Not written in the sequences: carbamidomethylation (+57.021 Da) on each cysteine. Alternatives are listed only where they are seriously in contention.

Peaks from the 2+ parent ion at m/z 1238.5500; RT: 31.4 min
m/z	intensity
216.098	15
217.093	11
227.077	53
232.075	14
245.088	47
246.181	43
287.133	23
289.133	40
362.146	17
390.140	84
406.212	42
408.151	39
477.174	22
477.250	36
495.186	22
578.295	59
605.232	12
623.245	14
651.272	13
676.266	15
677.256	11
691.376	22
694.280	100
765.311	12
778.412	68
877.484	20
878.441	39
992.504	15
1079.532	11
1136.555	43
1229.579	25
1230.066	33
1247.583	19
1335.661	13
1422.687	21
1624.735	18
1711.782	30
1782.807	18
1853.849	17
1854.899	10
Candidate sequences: {"[+43.0058]-GGSYSQAASSDSAQGSDVSLTACKV": 0.99}
Modifications: carbamylation on the N-terminus | Calculated monoisotopic mass: 2475.0820 Da | Error: +1.4 ppm | Precursor neutral mass: 2475.085 Da | Order taken from the database: G1-S3, S10-D11, A13-Q14, K24-V25
Peak annotations: b7 = 694.280; b4-18 = 390.140; y7 = 778.412; y5 = 578.295; b3-18 = 227.077; b3 = 245.088; y2 = 246.181; y11 = 1136.555; y3 = 406.212; internal CK = 289.133; b4 = 408.151; y4 = 477.250; y17 = 1711.782; internal SQA = 287.133; y6 = 691.376; b5-18 = 477.174; b5 = 495.186; y14 = 1422.687; y8 = 877.484; y12-17 = 1247.583; y18 = 1782.807; y16 = 1624.735; y19 = 1853.849; internal SQ = 216.098; y9 = 992.504; b7-18 = 676.266; b6 = 623.245; internal AC = 232.075; y13 = 1335.661; b6-18 = 605.232; b8 = 765.311; a3 = 217.093; y10 = 1079.532; b7-17 = 677.256

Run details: Sample from Homo sapiens. Sample details: material: lung tissue; clinical group: lung squamous cell carcinoma tumor; method: label-free LC-MS/MS, Q Exactive, basic reversed-phase fractionation; fraction: bRPLC fraction 04. Which fragmentation method? HCD.